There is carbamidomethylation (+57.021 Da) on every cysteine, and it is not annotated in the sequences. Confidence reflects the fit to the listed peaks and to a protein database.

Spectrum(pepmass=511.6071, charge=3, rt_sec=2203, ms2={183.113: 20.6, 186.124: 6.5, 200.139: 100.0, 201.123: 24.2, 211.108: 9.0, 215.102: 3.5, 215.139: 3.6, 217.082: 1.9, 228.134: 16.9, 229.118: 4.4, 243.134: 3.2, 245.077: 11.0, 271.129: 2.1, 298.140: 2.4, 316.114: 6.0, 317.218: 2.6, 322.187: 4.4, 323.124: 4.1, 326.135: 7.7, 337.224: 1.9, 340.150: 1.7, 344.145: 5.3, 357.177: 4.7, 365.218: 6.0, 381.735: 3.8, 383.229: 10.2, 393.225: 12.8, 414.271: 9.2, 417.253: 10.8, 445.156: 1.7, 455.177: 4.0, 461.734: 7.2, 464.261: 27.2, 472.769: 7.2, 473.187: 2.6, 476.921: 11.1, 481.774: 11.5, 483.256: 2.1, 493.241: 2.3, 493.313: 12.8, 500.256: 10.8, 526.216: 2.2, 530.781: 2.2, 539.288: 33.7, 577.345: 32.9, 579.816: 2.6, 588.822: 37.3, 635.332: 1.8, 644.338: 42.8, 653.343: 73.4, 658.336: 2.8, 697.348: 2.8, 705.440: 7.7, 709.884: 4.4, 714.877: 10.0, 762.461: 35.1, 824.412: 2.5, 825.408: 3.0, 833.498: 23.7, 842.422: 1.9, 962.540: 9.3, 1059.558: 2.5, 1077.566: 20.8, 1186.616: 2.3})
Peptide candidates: {"NIEVDEAGKLAAFR": "almost certain"}
Error: +0.0 ppm; Share of listed intensity explained: 81%; Taxon: Chaetomium thermophilum; Observed mass: 1531.799 Da; Order taken from the database: F13-R14
Peak identities: {"a2": 200.139, "y12^2+": 653.343, "y12-18^2+": 644.338, "y11^2+": 588.822, "y7": 762.461, "y10^2+": 539.288, "y5": 577.345, "y4": 464.261, "int. EV-28": 201.123, "y8": 833.498, "y10": 1077.566, "b2": 228.134, "y3": 393.225, "y9^2+": 481.774, "int. DE": 245.077, "y8^2+": 417.253, "y9": 962.540, "b2-17": 211.108, "y6": 705.440, "int. EVD-18": 326.135, "y9-18^2+": 472.769, "int. GK": 186.124, "int. DEA": 316.114, "int. EVD": 344.145, "b3": 357.177, "int. EV": 229.118, "y2": 322.187, "y13^2+": 709.884, "y7^2+": 381.735, "int. IE-28": 215.139, "int. VD": 215.102, "int. IE": 243.134, "int. EVDE": 473.187, "y11-18^2+": 579.816, "y10-18": 1059.558, "int. DE-28": 217.082, "b3-17": 340.150}

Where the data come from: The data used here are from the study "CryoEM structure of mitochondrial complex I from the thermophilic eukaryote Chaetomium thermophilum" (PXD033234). The biological material was derived from Thermochaetoides thermophila. Sample conditions: material: purified mitochondrial complex I. Proteolysis: trypsin. Acquired on Orbitrap Fusion Lumos with HCD.